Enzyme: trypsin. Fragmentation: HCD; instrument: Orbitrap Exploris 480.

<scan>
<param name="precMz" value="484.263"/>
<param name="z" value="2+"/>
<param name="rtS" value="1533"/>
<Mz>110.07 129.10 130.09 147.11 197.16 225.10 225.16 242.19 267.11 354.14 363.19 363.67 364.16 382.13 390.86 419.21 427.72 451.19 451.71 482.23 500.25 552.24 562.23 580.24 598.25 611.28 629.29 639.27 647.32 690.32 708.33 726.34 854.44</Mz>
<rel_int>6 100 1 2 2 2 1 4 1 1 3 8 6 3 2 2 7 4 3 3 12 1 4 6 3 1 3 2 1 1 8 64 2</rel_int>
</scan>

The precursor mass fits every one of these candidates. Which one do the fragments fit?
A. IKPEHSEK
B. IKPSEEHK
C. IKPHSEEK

The answer is IKPEHSEK, option A. Count the b and y ions that match: 9 for A, 7 for B and 7 for C.

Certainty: 0.99
Peak assignments: [(110.07, "imm(H)"), (129.10, "y1-H2O"), (130.09, "y1-NH3"), (147.11, "y1"), (225.10, "HS internal"), (225.16, "b2-NH3"), (242.19, "b2"), (267.11, "EH internal"), (354.14, "EHS internal"), (363.19, "y3"), (363.67, "y6^2"), (364.16, "PEH internal"), (419.21, "y7-NH3^2"), (427.72, "y7^2"), (451.19, "PEHS internal"), (482.23, "y4-H2O"), (500.25, "y4"), (580.24, "PEHSE internal"), (611.28, "y5-H2O"), (629.29, "y5"), (708.33, "y6-H2O"), (726.34, "y6"), (854.44, "y7")]